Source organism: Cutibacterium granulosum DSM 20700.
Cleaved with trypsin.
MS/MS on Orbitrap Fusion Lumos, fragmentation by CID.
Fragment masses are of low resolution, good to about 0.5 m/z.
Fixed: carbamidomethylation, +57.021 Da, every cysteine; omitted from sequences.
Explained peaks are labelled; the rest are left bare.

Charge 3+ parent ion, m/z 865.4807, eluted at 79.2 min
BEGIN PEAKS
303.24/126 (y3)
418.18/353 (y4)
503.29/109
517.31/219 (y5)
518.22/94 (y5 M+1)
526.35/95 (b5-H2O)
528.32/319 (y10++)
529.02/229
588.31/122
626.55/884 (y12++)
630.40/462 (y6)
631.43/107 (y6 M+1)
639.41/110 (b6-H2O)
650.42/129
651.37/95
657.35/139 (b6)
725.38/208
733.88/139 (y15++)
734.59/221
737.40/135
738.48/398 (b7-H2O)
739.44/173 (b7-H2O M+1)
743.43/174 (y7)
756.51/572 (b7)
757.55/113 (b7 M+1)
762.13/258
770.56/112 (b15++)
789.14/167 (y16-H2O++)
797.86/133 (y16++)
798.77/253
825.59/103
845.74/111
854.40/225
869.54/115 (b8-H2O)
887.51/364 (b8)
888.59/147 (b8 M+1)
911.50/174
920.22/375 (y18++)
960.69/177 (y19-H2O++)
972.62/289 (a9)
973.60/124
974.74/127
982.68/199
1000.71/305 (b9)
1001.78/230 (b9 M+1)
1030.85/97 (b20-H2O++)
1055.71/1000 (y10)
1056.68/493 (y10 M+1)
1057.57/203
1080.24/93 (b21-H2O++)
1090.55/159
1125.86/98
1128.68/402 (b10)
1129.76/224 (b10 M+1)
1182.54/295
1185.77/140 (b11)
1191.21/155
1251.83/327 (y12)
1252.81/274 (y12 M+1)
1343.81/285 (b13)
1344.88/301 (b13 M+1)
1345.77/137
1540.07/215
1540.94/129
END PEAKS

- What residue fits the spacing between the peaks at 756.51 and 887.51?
  Difference 131.00, in line with methionine (M) (residue mass 131.04).

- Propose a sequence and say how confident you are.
  TLLTDLVMLQGGTPVPSQILVDAGR
Estimated probability: 0.99

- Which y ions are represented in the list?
  y3, y4, y5, y6, y7, y10, y12, y15, y16 and y18.

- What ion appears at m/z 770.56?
  The signal at m/z 770.56 corresponds to b15++, namely the first 15 residues (TLLTDLVMLQGGTPV), charge 2+.

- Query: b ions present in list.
  b6, b7, b8, b9, b10, b11, b13 and b15.